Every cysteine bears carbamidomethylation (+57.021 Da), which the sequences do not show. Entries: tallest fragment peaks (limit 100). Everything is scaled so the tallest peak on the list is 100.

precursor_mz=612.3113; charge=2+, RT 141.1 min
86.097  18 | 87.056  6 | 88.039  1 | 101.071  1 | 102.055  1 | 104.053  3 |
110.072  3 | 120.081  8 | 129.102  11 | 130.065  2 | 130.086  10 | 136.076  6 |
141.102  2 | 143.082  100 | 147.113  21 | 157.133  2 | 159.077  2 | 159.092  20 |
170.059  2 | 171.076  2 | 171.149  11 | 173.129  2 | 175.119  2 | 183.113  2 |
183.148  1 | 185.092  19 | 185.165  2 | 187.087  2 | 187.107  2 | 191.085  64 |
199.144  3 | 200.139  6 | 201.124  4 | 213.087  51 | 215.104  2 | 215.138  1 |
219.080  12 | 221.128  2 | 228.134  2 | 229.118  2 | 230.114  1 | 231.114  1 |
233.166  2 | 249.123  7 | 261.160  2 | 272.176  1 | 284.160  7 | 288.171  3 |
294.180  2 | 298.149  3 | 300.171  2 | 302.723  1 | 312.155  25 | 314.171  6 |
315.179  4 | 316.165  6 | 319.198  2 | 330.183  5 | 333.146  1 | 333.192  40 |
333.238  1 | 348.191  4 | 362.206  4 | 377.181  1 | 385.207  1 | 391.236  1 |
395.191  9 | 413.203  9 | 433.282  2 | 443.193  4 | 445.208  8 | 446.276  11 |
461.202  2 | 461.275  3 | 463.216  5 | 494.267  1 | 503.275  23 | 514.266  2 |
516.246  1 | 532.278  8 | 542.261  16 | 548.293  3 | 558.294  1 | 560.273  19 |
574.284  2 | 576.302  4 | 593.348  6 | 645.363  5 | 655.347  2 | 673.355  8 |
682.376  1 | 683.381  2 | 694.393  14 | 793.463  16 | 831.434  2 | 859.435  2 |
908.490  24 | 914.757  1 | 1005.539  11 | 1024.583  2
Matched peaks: 147.113 y(1), 333.192 y(2), 446.276 y(3), 593.348 y(4), 694.393 y(5), 793.463 y(6), 908.490 y(7), 1005.539 y(8), 503.275 y(8)^2, 219.080 b(2), 129.102 y(1)-H2O, 130.086 y(1)-NH3, 316.165 y(2)-NH3, 494.267 y(8)-H2O^2, 191.085 a(2), 173.129 int(VT-CO), 183.113 int(VT-H2O), 185.092 int(PD-CO), 187.107 int(DV-CO), 201.124 int(VT), 213.087 int(PD), 215.104 int(DV), 221.128 int(TF-CO), 231.114 int(TF-H2O), 233.166 int(FI-CO), 249.123 int(TF), 261.160 int(FI), 272.176 int(IW-CO), 300.171 int(IW), 312.155 int(PDV), 330.183 int(VTF-H2O), 348.191 int(VTF), 362.206 int(TFI), 413.203 int(PDVT), 443.193 int(MPDV), 461.275 int(VTFI), 463.216 int(DVTF), 560.273 int(PDVTF), 673.355 int(PDVTFI), 86.097 imm. L/I, 88.039 imm. D, 104.053 imm. M, 120.081 imm. F, 159.092 imm. W
Candidate: SMPDVTFIWK [99%]
Mods: none
Chemical formula: C58H86N12O15S
Error: +2.0 ppm
Bonds covered: 8 of 9

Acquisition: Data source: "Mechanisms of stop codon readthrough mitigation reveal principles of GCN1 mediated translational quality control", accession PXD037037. The study's record names Caenorhabditis elegans and Homo sapiens. Proteins were subjected to digestion with trypsin. Spectra from Q Exactive HF, fragmentation method HCD.